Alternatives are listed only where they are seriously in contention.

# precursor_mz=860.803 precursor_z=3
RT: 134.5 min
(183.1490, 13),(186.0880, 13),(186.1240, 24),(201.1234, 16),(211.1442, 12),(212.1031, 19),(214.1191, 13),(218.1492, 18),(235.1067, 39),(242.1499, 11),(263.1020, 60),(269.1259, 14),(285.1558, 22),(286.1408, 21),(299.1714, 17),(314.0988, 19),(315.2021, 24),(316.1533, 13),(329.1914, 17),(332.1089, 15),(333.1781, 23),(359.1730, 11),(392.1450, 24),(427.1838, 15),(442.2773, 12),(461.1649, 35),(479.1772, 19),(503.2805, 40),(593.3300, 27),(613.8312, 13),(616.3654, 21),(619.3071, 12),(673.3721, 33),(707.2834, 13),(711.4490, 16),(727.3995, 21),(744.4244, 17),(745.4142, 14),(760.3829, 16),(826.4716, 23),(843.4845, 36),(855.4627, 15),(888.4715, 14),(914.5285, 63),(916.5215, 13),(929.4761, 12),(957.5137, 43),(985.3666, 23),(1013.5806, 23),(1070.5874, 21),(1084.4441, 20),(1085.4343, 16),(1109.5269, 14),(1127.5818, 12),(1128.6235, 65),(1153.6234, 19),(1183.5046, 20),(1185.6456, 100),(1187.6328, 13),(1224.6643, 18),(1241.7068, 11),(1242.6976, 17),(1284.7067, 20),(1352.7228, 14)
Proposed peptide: DFK[Carbamidomethyl]PIANVANVANVIAVNPNFPAK, 35%; alternatively another sequence or form, 65%
Neutral mass: 2579.387 Da
Matched peaks:
ion	m/z
b2	263.1020
y9	957.5137
a2	235.1067
y3	315.2021
internal ANV	285.1558
y10	1070.5874
y2	218.1492
y23-17(2+)	1224.6643
internal IAN	299.1714
y2-17	201.1234
b11(2+)	613.8312
b10	1127.5818
internal PNF	359.1730

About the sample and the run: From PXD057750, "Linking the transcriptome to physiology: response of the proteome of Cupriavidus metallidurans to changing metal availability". The sample was obtained from Cupriavidus metallidurans CH34. Recorded for this sample: medium: Tris-buffered mineral salt medium with sodium gluconate. Proteins were proteolysed with trypsin. Tandem mass spectra were obtained on Orbitrap Exploris 480 by means of HCD fragmentation.